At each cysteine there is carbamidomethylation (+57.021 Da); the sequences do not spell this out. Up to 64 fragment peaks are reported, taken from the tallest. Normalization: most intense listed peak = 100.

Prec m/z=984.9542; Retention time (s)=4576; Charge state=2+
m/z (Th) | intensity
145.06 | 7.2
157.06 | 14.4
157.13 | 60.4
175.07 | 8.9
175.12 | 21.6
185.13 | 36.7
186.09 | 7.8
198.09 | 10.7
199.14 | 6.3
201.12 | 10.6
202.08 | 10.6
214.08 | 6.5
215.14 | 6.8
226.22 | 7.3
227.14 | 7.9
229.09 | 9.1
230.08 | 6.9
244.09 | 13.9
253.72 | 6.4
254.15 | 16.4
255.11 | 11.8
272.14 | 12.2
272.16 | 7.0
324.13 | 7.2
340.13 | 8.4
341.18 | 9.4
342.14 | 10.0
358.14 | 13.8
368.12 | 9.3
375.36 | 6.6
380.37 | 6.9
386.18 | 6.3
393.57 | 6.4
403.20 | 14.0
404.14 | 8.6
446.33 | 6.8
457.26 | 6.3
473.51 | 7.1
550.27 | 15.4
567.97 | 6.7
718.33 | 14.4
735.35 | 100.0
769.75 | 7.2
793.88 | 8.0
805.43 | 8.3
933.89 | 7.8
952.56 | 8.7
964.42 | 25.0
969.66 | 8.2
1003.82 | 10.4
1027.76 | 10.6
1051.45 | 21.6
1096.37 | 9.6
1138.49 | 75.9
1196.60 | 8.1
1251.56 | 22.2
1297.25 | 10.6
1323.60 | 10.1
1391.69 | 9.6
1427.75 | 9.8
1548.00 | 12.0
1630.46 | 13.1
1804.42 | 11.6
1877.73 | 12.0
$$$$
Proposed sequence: ALSSSGGSALSSGGDGQFNNR (almost certain, 99%)
Chemical formula: C78H125N27O33
Theoretical neutral mass: 1967.8933 Da
Precursor error: +0.3 ppm
Share of listed intensity explained: 60%
Protein: Elongation factor 1-delta (MGAL_10B031759, A0A8B6E013)
Observed mass: 1967.894 Da
Order taken from the database: A1-L2, S4-A9, G13-D15, G16-Q17
Fragment ions:
  735.35 y(6)+
  1138.49 y(11)+
  157.13 a(2)+
  185.13 b(2)+
  964.42 y(9)+
  1251.56 y(12)+
  175.12 y(1)+
  1051.45 y(10)+
  254.15 b(3)-H2O+
  550.27 y(4)+
  157.06 internal SS-H2O
  403.20 y(3)+
  358.14 internal GDGQ
  272.14 y(2)-NH3+
  202.08 internal SGG
  201.12 internal LS
  341.18 b(4)-H2O+
  229.09 internal NN
  175.07 internal SS
  186.09 internal GQ
  145.06 internal SG
  272.16 b(3)+
  230.08 internal GGD
  386.18 y(3)-NH3+

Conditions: The origin of the sample is Mytilus galloprovincialis. Experimental condition: run type: fraction series; material: hemocytes; tmt mix: 5 control and 5 Vibrio splendidus infected pools; fraction: high pH fraction 1. The protease here was trypsin. Analysis was carried out on LTQ Orbitrap Elite.